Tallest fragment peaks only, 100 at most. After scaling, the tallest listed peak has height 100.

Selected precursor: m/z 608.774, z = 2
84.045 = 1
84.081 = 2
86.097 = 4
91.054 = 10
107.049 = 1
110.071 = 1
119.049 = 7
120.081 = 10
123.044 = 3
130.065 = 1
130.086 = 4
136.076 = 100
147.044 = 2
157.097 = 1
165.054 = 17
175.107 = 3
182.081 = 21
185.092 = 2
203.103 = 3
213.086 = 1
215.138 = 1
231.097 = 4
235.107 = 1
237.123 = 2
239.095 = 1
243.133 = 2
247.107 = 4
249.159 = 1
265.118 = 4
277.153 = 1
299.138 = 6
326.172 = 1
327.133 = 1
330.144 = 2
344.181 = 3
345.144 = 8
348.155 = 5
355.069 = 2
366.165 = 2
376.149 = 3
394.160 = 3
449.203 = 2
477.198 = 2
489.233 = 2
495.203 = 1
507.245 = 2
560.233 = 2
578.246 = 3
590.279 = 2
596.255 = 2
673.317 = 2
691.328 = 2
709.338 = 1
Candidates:
1. TTYTELYYY: 0.99
Elemental formula: C59H77N9O19; Monoisotopic mass: 1215.5336 Da; Matched intensity: 70%; Bonds covered: 6 of 8; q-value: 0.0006; Peptide ends: one end was not made by the enzyme
Fragment matches: 136.076 = imm Y; 182.081 = y1; 345.144 = y2; 348.155 = b3-H2O; 265.118 = int TY; 86.097 = imm L/I; 247.107 = int TY-H2O; 231.097 = int TE; 344.181 = int TEL; 376.149 = int YTE-H2O; 203.103 = b2; 578.246 = b5-H2O; 394.160 = int YTE; 175.107 = a2; 691.328 = b6-H2O; 507.245 = int YTEL; 237.123 = int TY-CO; 185.092 = b2-H2O; 366.165 = b3; 449.203 = b4-H2O; 596.255 = b5; 243.133 = int EL; 327.133 = y2-H2O; 249.159 = int LY-CO; 213.086 = int TE-H2O; 277.153 = int LY; 215.138 = int EL-CO; 326.172 = int TEL-H2O; 709.338 = b6; 84.045 = imm E-H2O

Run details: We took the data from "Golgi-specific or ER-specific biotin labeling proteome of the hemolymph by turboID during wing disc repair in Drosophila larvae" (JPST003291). The sample was prepared from Drosophila melanogaster. The proteins underwent trypsin digestion. Mass spectrometer: Q Exactive. Fragmentation method: HCD.